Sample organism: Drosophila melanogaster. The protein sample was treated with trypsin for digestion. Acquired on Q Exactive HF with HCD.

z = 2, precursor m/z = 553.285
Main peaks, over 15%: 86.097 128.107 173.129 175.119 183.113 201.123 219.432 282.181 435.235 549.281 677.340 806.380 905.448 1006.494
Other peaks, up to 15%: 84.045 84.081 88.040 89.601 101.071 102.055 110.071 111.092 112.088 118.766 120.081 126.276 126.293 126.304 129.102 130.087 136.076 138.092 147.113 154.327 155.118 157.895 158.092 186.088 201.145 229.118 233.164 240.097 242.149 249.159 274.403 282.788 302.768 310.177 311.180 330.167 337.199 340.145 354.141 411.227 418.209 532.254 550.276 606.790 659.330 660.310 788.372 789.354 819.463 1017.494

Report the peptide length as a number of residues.
Its length is 9 residues.

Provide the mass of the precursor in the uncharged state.
Mass (neutral) 1104.555 Da, computed as (m/z − 1.00728) × 2.

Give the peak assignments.
imm(E-H2O) = 84.05, imm(Q) = 101.07, imm(E) = 102.06, imm(R-NH3) = 112.09, imm(Y) = 136.08, y1-NH3 = 158.09, a2 = 173.13, y1 = 175.12, b2-H2O = 183.11, b2 = 201.12, internal-VE = 229.12, b3-H2O = 282.18, internal-TVE = 330.17, b4-H2O = 411.23, y3-NH3 = 418.21, y3 = 435.24, y4-NH3 = 532.25, y4 = 549.28, y5-NH3 = 660.31, y5 = 677.34, y6-H2O = 788.37, y6-NH3 = 789.35, y6 = 806.38, y7 = 905.45, y8 = 1006.49

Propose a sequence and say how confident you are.
1. VTVEQNPYR, confident, 99%